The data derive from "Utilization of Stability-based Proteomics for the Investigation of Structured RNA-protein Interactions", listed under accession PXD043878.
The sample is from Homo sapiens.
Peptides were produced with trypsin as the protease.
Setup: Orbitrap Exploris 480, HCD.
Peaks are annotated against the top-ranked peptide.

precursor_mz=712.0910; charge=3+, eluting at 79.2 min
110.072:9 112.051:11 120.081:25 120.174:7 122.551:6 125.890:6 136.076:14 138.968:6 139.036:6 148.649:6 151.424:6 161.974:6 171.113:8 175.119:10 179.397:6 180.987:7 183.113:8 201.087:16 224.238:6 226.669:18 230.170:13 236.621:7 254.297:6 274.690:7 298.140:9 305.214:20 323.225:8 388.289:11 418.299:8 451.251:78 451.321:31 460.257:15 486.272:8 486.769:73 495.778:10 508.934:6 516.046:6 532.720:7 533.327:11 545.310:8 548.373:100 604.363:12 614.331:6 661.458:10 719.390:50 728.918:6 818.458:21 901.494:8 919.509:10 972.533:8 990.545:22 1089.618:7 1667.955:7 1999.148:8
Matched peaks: 451.32 y1 | 548.37 y2 | 274.69 y2^2+ | 661.46 y3 | 533.33 b2 | 604.36 b3 | 719.39 b4 | 818.46 b5 | 919.51 b6 | 990.55 b7 | 1089.62 b8 | 901.49 b6-H2O | 972.53 b7-H2O | 305.21 whole tag
Call: (+304.21)-DIADVTAVAEAILPK(+304.21) (confidence 0.99)
Mods: a TMTpro tag on the N-terminus and a TMTpro tag on K15 | Error: -1.4 ppm | Backbone bonds with an ion: 10 of 14 | Protein match: E1A-binding protein p400 (EP400, Q96L91) | Position in protein: 1056-1070 | Protein's organism: Homo sapiens | Order not shown by the fragments: D1-I2, A9-I12